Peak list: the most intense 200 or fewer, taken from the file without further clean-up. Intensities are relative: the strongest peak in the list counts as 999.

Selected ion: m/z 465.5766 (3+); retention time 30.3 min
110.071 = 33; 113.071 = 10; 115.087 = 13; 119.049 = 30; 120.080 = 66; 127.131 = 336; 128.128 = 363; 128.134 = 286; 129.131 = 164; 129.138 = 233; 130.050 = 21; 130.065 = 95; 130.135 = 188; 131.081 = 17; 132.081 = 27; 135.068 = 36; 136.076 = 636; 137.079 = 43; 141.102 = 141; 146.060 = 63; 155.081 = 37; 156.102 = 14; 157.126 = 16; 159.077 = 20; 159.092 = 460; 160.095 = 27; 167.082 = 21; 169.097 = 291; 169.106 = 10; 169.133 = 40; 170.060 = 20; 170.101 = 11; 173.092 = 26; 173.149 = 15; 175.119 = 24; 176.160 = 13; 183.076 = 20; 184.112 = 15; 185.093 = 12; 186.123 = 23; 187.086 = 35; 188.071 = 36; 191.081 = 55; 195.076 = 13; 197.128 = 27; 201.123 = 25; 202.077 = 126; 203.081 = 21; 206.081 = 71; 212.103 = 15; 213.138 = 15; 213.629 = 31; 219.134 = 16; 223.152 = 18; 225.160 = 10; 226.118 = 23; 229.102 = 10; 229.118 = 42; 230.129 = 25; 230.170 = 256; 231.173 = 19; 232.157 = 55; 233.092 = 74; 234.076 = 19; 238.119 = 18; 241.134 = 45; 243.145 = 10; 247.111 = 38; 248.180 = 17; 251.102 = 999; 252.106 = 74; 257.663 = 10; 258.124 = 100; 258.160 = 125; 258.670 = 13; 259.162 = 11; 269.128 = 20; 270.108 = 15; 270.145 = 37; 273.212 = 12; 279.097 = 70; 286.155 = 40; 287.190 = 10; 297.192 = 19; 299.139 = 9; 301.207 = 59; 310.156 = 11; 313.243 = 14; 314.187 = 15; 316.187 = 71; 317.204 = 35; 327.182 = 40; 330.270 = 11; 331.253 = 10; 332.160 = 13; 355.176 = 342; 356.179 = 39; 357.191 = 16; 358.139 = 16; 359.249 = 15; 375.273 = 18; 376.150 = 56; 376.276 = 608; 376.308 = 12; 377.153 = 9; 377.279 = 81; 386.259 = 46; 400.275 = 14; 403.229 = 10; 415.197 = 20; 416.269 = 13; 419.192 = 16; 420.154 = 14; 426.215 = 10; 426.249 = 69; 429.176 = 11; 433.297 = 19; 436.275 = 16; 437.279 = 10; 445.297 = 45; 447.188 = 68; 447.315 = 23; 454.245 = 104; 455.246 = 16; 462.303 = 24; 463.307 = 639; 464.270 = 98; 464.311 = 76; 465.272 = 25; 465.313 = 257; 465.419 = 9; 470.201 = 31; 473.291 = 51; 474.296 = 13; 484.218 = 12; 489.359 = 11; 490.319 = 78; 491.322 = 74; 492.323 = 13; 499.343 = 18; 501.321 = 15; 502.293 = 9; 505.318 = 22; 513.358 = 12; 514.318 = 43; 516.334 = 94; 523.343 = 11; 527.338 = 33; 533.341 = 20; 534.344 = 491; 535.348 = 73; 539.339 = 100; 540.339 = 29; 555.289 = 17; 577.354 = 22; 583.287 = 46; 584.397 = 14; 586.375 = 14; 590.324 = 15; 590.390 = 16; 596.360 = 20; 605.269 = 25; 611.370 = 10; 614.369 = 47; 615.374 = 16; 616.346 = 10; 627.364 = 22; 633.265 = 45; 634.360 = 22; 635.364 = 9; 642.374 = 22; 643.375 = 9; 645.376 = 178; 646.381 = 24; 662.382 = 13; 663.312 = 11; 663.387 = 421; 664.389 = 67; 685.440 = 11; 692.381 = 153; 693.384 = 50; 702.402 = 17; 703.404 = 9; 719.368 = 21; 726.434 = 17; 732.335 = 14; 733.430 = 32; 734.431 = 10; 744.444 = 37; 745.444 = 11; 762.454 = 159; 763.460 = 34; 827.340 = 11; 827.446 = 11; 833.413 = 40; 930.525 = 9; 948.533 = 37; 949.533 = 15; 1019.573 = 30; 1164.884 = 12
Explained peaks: y1 +K(tmt) 376.276; y2 +S 463.307; y2++ 232.157; y3 +A 534.344; y4 +E 663.387; y5 +V 762.454; y6 +W 948.533; y7 +A 1019.573; b2 +DY 279.097; b3 +P 376.150; b4 +A 447.188; b5 +W 633.265; b6 +V 732.335; y1-NH3 359.249; y2-H2O 445.297; y2-H2O++ 223.152; y3-H2O 516.334; y3-H2O++ 258.670; y4-H2O 645.376; y5-H2O 744.444; y6-H2O 930.525; b3-H2O 358.139; b4-H2O 429.176; a2 251.102; a4 419.192; a5 605.269; int AS-CO 131.081; int PA-CO 141.102; int AS 159.077; int PA 169.097; int VE-CO 201.123; int VE 229.118; int AW-CO 230.129; int AW 258.124; int WV-CO 258.160; int WV 286.155; int YPA 332.160; int PAW 355.176; int AWV 357.191; int WVE 415.197; int PAWV 454.245; int PAWVE 583.287; imm(Y) 136.076; imm(W) 159.092; cleaved tag 230.170; tag reporter 127.131; tag reporter 128.128; tag reporter 128.134; tag reporter 129.131; tag reporter 129.138; tag reporter 130.135; imm(Y) isotope 137.079; imm(W) isotope 160.095; cleaved tag isotope 231.173; a2 isotope 252.106; int WV-CO isotope 259.162; int PAW isotope 356.179; b3 isotope 377.153; y1 isotope 377.279; int PAWV isotope 455.246; y2 isotope 464.311; y3 isotope 535.348; y4-H2O isotope 646.381; y4 isotope 664.389; y5-H2O isotope 745.444; y5 isotope 763.460; y6 isotope 949.533
Candidate peptides:
1. DYPAWVEASK(tmt) 99%
Modifications: a TMT 6/10/11-plex tag on K10
Bond coverage: 8 of 9
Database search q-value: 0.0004
Residues the ladder does not order: D1-Y2

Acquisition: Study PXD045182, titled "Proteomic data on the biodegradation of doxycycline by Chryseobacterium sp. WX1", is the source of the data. The sample material stems from Chryseobacterium sp. P567. Sample conditions: strain: WX1; material: cells; time: 24 h; medium: doxycycline degradation medium. The protein sample was treated with trypsin for digestion. The instrument in this experiment was Orbitrap Exploris 480; ions were fragmented by HCD.